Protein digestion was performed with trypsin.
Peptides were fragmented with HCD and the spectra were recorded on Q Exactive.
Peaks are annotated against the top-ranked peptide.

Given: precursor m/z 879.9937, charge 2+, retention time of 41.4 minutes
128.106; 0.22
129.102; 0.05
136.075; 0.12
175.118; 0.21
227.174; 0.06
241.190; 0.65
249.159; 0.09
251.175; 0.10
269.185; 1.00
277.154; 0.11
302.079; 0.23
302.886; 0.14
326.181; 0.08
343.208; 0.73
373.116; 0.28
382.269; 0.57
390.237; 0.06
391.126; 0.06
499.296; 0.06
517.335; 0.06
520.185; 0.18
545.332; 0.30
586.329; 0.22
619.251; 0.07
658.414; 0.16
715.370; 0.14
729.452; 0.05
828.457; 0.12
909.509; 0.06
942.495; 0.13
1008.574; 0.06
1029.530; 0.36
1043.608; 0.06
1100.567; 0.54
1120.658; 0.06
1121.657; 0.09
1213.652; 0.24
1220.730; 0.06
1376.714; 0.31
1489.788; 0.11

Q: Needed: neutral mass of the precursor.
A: Subtract 1.00728 from the m/z and multiply the result by 2: 1757.973 Da.

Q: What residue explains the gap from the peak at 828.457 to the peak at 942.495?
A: Gap of 114.038 observed, consistent with residue mass 114.043 for asparagine (N).

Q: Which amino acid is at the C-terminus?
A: R, that is, arginine.

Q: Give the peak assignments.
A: 175.118 is y1 +R | 343.208 is y3 +PA | 499.296 is y5 +GV | 586.329 is y6 +S | 715.370 is y7 +E | 828.457 is y8 +L | 942.495 is y9 +N | 1029.530 is y10 +S | 1100.567 is y11 +A | 227.174 is b2 +LL | 326.181 is y3-17 | 390.237 is internal LIY | 136.075 is imm(Y)

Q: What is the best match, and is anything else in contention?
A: LLIYRASNLESGVPAR, 99%